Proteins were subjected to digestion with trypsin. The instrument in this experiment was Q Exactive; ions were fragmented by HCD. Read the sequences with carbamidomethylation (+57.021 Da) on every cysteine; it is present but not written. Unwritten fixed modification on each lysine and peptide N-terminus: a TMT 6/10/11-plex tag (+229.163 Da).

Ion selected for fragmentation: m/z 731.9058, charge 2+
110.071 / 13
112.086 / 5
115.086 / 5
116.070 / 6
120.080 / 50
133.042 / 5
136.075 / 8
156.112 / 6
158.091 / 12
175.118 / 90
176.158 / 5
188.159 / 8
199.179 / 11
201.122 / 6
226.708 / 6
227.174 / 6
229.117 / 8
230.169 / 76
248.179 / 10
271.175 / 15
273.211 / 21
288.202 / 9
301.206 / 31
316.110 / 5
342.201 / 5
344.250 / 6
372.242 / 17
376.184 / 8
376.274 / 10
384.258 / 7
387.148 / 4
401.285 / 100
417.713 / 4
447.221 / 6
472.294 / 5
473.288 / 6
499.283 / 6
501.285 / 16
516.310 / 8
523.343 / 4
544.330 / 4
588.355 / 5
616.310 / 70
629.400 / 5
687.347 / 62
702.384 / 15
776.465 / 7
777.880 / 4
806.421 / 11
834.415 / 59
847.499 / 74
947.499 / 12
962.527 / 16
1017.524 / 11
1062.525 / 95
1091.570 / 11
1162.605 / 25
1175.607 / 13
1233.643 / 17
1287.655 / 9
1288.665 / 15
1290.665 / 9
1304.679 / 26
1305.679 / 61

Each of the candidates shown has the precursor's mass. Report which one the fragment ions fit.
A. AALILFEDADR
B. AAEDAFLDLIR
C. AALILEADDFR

B, namely AAEDAFLDLIR.

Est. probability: 99%
Peak labels: y1 at 175.118, y2 at 288.202, y3 at 401.285, y4 at 516.310, y5 at 629.400, y6 at 776.465, y7 at 847.499, y8 at 962.527, y9 at 1091.570, y10 at 1162.605, b1 at 301.206, b2 at 372.242, b3 at 501.285, b4 at 616.310, b5 at 687.347, b6 at 834.415, b7 at 947.499, b8 at 1062.525, b9 at 1175.607, y1-NH3 at 158.091, y2-NH3 at 271.175, y3-NH3 at 384.258, y4-NH3 at 499.283, a1 at 273.211, a2 at 344.250, a3 at 473.288, a6 at 806.421, int LI-CO at 199.179, int LD-CO at 201.122, int LI at 227.174, int LD at 229.117, int AED at 316.110, int LDL at 342.201, int FLD at 376.184, int AEDA at 387.148, int DAFL at 447.221, imm R-NH3 at 112.086, imm F at 120.080, tag ion at 230.169